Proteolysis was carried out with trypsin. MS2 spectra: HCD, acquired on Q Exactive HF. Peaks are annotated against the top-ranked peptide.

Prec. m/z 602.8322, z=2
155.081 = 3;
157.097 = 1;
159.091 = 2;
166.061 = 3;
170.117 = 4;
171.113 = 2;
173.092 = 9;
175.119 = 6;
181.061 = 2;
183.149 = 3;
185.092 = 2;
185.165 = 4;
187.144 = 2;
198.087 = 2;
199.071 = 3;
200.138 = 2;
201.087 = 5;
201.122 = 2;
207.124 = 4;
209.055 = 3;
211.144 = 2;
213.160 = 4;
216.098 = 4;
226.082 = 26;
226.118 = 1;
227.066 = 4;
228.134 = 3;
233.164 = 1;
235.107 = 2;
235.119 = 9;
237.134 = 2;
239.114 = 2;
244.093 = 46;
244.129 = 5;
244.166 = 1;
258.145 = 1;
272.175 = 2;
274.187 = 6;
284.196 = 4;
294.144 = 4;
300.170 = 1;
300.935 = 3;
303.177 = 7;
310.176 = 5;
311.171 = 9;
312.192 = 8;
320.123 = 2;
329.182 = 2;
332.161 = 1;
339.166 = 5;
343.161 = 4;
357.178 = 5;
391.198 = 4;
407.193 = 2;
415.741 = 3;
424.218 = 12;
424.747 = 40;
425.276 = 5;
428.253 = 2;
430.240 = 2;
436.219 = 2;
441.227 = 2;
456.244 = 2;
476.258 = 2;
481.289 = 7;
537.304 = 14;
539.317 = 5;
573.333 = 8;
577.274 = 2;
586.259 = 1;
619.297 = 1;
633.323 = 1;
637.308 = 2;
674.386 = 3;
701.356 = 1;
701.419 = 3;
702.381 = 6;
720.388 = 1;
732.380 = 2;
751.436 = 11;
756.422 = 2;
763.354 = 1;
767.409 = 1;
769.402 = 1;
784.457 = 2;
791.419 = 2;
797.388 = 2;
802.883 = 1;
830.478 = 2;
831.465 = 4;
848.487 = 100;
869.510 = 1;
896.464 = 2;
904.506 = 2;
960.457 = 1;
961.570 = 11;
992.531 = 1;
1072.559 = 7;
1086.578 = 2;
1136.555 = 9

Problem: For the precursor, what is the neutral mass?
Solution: 1203.650 Da = 2 × (m/z − 1.00728).

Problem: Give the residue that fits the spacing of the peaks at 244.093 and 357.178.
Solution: Here the gap is 113.085, a match for leucine or isoleucine (L/I) with its residue mass of 113.084.

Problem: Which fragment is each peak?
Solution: 310.176 -> y(2); 424.218 -> y(3); 537.304 -> y(4); 751.436 -> y(5); 848.487 -> y(6); 424.747 -> y(6)^2; 961.570 -> y(7); 481.289 -> y(7)^2; 244.093 -> b(2); 357.178 -> b(3); 407.193 -> y(3)-17; 831.465 -> y(6)-17; 226.082 -> b(2)-18; 227.066 -> b(2)-17; 339.166 -> b(3)-18; 436.219 -> b(4)-18; 216.098 -> a(2); 329.182 -> a(3); 183.149 -> int. LP-28; 200.138 -> int. NL-28; 211.144 -> int. LP; 228.134 -> int. NL; 284.196 -> int. PK[hydroxyisobutyryl]-28; 312.192 -> int. PK[hydroxyisobutyryl]; 391.198 -> int. INY; 425.276 -> int. LPK[hydroxyisobutyryl]; 539.317 -> int. NLPK[hydroxyisobutyryl]; 702.381 -> int. PK[hydroxyisobutyryl]INY

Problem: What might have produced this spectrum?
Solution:
1. ENLPK[hydroxyisobutyryl]INYK (probable)